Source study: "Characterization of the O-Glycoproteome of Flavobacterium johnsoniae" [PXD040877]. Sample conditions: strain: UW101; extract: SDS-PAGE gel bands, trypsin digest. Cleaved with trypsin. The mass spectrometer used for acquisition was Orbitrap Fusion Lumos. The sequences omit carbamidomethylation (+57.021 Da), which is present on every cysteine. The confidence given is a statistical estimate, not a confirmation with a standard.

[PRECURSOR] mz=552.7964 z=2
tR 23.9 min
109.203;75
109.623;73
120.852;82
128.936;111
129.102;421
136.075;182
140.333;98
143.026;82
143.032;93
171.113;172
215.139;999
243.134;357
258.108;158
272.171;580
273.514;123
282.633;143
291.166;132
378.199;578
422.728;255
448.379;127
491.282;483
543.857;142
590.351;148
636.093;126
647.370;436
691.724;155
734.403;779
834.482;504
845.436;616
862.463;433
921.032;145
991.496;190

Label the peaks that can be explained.
| m/z | ion |
|---|---|
| 291.17 | y3+ |
| 378.20 | y4+ |
| 491.28 | y5+ |
| 590.35 | y6+ |
| 647.37 | y7+ |
| 734.40 | y8+ |
| 862.46 | y9+ |
| 991.50 | y10+ |
| 243.13 | b2+ |
| 129.10 | y1-H2O+ |
| 845.44 | y9-NH3+ |
| 422.73 | y9-H2O++ |
| 215.14 | a2+ |
| 258.11 | int(EQ) |

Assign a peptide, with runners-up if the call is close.
LEQSGVISGSK (confidence 99%)